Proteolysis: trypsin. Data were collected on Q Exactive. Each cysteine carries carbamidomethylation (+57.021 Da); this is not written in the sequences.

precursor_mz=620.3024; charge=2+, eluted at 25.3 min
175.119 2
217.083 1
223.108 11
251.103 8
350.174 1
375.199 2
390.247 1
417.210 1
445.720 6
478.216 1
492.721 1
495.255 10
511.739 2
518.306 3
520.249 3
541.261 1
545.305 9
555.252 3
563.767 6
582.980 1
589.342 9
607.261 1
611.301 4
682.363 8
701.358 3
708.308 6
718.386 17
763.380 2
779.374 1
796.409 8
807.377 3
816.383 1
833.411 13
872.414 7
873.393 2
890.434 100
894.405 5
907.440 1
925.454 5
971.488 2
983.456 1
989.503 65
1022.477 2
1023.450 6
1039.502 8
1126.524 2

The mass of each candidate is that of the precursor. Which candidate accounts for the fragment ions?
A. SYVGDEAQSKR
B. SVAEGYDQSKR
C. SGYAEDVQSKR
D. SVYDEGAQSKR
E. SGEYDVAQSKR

Candidate A: SYVGDEAQSKR. Per candidate, the matched b and y ions number 13 for A, 5 for B, 3 for C, 7 for D and 4 for E.

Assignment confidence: near certain
Explained peaks: {"y8+": 890.434, "y9+": 989.503, "y6+": 718.386, "y7+": 833.411, "a2+": 223.108, "y9++": 495.255, "y5+": 589.342, "b2+": 251.103, "y8++": 445.720, "prec-H2O++": 611.301, "y4+": 518.306, "y6-NH3+": 701.358, "y9-H2O+": 971.488, "y1+": 175.119, "y3+": 390.247, "y7++": 417.210, "y7-NH3+": 816.383, "b3+": 350.174}